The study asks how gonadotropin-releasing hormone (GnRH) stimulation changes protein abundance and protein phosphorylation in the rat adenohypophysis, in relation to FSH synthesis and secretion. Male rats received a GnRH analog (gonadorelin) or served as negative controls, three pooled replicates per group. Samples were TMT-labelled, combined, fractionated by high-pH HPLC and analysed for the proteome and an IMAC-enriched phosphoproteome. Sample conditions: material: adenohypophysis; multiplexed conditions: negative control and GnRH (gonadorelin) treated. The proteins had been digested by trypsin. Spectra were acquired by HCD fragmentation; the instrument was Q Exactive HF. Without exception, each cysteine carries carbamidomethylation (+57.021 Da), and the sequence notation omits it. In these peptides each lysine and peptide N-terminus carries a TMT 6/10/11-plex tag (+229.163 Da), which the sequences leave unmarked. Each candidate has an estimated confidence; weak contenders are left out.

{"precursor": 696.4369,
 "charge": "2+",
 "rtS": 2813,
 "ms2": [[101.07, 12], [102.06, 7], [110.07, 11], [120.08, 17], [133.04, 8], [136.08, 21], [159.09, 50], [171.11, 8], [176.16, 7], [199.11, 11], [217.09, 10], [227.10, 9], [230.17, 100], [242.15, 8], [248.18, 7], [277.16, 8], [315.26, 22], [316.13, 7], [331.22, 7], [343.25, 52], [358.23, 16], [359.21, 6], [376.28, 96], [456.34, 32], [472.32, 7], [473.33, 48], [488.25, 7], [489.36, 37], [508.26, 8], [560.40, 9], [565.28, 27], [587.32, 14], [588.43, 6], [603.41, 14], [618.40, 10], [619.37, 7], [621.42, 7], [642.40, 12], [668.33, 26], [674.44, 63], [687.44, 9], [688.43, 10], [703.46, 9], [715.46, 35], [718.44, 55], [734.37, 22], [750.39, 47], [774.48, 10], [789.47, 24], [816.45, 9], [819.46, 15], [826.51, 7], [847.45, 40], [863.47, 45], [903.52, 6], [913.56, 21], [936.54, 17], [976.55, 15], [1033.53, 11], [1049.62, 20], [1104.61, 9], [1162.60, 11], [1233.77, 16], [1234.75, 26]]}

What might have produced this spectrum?
ILFN(+0.98)NAIK (very high, 99%)

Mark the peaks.
230.17 cleaved tag
376.28 y1
674.44 y4
718.44 b4
343.25 b1
489.36 y2
456.34 b2
789.47 y5
315.26 a1
1049.62 y7
120.08 imm F
936.54 y6
603.41 b3
560.40 y3
687.44 precursor-H2O++
903.52 b6